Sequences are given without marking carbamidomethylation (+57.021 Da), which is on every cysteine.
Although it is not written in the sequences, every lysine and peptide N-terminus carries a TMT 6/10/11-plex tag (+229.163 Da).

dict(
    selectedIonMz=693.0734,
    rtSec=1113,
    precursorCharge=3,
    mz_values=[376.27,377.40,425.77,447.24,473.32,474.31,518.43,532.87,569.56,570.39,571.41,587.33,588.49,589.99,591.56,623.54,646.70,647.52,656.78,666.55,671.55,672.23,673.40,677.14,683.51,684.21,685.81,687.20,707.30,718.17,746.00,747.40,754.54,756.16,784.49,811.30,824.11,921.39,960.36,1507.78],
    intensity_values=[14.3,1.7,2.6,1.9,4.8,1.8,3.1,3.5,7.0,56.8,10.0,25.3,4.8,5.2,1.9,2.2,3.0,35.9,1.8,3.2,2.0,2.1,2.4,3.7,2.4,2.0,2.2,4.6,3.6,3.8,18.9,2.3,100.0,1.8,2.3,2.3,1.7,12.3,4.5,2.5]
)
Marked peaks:
mz,ion
376.27,y(1) +K
473.32,y(2) +P
570.39,y(3) +P
784.49,y(5) +VD
746.00,y(11)++
587.33,b(1) +K
532.87,b(5)++
589.99,b(6)++ +N
647.52,b(7)++ +D
1507.78,b(9) +VD
754.54,b(9)++
666.55,b(2)-H2O
687.20,p-H2O+++
377.40,y(1) 13C
474.31,y(2) 13C
571.41,y(3) 13C
588.49,b(1) 13C
Best hit: KPPPWNDVDPPK (prob. 99%)
PTMs: only the fixed ones
Calculated mass: 2076.1976 Da
Explained intensity: 80%
Bond coverage: 7 of 11
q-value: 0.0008
Protein: NADH dehydrogenase [ubiquinone] iron-sulfur protein 2, mitochondrial (NDUFS2, O75306)
Protein positions: 62-73
Taxon: Homo sapiens
Neutral mass: 2076.198 Da

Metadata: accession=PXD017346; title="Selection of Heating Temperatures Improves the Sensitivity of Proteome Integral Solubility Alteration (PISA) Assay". Species of origin: Homo sapiens. Experimental condition: material: cell line lysate. The protease here was trypsin. Run on Orbitrap Fusion, fragmented with CID. Fragment masses are of low resolution, good to about 0.5 m/z.